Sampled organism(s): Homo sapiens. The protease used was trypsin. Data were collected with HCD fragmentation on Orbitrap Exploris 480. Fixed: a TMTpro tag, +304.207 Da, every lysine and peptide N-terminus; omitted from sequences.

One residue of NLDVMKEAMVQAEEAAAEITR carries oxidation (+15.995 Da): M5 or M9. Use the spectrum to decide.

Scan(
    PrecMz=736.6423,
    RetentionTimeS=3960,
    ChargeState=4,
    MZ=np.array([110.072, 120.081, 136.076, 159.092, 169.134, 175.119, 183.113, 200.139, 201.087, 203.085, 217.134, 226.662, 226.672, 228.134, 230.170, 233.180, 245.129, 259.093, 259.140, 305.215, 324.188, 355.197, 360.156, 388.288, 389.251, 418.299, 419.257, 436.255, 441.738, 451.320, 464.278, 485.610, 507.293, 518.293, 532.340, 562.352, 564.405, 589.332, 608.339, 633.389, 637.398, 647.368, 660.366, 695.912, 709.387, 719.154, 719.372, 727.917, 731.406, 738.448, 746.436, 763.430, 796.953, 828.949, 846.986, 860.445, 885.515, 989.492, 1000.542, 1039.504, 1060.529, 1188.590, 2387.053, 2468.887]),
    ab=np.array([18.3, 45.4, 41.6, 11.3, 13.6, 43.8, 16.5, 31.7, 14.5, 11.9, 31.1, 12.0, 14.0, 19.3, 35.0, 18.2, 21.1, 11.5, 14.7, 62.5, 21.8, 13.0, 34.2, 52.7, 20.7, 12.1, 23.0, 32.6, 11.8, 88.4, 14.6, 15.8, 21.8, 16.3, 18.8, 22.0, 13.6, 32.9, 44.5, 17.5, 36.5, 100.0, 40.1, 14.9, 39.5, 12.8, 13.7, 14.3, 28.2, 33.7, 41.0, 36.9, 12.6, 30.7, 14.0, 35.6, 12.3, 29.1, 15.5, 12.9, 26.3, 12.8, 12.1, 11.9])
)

M5 is the site: NLDVM[Oxidation]KEAMVQAEEAAAEITR. Judged by b7++ at 727.917 and b8++ at 763.430, the fit is to M5 and not to M9.

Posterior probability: 99%
Marked peaks: 175.119 y1 | 259.140 y2-NH3 | 305.215 whole tag | 389.251 y3 | 419.257 b1 | 518.293 y4 | 532.340 b2 | 589.332 y5 | 633.389 internal-KEA | 647.368 b3 | 660.366 y6 | 709.387 internal-M[Oxidation]KE | 727.917 b7++ | 731.406 y7 | 746.436 b4 | 763.430 b8++ | 828.949 b9++ | 860.445 y8 | 989.492 y9 | 1060.529 y10 | 1188.590 y11